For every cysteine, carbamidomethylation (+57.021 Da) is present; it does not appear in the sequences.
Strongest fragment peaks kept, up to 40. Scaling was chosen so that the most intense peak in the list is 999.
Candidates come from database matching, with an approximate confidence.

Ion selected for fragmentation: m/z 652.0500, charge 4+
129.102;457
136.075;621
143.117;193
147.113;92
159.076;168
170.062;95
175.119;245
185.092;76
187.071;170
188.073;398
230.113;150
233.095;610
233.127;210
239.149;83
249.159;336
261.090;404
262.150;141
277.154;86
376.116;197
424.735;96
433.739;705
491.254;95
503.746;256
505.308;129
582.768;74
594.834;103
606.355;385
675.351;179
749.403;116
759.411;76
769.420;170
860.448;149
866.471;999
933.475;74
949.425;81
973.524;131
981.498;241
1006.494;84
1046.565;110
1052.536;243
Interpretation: MEDAGDYKADIN[Deamidated]TQADPYTTTKR [weak]; alternatively MEDAGDYKADINTQ[Deamidated]ADPYTTTKR [very weak]; alternatively MEDAGDYKADINTQADPYTTTKR selected as M+1 [very weak]
Observed mass: 2604.171 Da
Annotation (best match):
y1 175.12
y4 505.31
y5 606.36
y6 769.42
y7 866.47
y7++ 433.74
y8 981.50
y8++ 491.25
y9 1052.54
b2 261.09
b3 376.12
y7-H2O++ 424.74
a2 233.10
DA-CO internal 159.08
DA internal 187.07
TQ internal 230.11
Y immonium 136.08

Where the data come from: The material is from Homo sapiens. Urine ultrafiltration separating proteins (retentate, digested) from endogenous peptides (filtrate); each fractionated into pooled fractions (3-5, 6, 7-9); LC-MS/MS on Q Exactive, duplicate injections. Tandem mass spectra were obtained by HCD.